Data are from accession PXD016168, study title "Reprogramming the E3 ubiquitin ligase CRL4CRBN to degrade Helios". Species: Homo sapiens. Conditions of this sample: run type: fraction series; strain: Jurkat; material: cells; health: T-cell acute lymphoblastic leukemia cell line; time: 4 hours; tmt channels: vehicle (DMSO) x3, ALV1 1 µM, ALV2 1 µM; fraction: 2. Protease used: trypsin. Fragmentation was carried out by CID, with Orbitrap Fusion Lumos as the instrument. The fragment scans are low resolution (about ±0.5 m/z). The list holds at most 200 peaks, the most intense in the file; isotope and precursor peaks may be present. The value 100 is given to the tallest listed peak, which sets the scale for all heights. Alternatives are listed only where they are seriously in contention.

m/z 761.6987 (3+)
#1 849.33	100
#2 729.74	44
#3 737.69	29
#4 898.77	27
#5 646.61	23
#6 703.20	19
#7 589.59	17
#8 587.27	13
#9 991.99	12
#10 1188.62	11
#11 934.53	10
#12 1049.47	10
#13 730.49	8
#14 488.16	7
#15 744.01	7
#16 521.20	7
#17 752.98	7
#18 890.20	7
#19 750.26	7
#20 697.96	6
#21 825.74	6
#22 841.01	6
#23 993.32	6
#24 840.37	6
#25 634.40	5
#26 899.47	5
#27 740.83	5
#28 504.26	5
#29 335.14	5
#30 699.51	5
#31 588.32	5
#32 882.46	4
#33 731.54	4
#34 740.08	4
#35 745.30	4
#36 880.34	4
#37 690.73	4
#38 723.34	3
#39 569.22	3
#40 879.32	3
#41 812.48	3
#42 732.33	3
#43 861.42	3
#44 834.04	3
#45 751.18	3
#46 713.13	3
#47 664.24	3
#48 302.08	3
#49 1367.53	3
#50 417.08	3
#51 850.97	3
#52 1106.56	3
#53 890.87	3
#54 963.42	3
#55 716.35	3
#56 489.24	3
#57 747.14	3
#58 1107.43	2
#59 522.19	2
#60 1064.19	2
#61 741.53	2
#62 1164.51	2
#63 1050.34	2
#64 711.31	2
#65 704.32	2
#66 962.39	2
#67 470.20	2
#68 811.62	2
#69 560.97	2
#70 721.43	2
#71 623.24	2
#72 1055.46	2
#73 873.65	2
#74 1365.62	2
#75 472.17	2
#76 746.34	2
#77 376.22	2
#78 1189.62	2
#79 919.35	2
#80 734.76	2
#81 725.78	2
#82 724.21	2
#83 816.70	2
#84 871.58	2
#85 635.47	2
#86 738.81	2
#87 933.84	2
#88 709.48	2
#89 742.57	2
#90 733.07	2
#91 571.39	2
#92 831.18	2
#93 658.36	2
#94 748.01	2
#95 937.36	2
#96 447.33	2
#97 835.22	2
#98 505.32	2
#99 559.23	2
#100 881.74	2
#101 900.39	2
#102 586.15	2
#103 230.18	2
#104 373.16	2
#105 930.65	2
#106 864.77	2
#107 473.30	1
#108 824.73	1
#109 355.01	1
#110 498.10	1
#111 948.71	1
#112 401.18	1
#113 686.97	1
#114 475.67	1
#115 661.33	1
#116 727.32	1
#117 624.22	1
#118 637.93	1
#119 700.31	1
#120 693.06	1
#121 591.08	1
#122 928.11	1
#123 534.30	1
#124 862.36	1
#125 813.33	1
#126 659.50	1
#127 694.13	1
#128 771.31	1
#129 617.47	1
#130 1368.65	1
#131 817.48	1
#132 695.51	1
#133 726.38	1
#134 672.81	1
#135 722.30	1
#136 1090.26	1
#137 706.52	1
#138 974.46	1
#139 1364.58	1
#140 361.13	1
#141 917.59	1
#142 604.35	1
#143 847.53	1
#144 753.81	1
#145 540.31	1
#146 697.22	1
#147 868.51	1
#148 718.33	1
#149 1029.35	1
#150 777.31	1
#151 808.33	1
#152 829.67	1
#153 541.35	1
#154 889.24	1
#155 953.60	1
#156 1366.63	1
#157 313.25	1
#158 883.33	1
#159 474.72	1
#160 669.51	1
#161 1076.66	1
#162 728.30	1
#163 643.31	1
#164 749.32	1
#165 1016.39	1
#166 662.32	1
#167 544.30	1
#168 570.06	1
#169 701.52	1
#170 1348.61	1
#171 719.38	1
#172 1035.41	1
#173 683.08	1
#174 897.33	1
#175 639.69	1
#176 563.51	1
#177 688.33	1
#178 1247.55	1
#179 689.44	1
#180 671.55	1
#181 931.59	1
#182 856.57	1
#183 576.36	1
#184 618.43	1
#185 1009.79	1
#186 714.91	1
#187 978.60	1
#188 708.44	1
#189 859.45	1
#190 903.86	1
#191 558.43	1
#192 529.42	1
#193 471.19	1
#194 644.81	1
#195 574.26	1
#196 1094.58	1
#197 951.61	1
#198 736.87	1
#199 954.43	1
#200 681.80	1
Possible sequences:
- DADDAVYELNGK[TMT6plex]ELC[Carbamidomethyl]GER - confident
Modified residues: a TMT 6/10/11-plex tag on K12 and carbamidomethylation on C15 | Molecular formula: C92[13C]4H152N25[15N]O36S | Precursor error: +2.4 ppm | Explained intensity: 39% | Bond coverage: 11 of 17 | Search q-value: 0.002 | Source protein: Serine/arginine-rich splicing factor 6 (SRSF6, Q13247) | Residues: 47-64 | Species: Homo sapiens | Observed mass: 2282.074 Da
Ions assigned:
y4: 521.20
y5: 634.40
y8++: 589.59
y9++: 646.61
y10++: 703.20
y12++: 849.33
y13++: 898.77
y15++: 991.99
y16++: 1049.47
b3: 302.08
b4: 417.08
b5: 488.16
b6: 587.27
b7: 750.26
b8: 879.32
b10: 1106.56
y6-H2O: 745.30
b6-H2O: 569.22
b5 M+1: 489.24
y4 M+1: 522.19
b6-H2O M+1: 570.06
b6 M+1: 588.32
y5 M+1: 635.47
b7 M+1: 751.18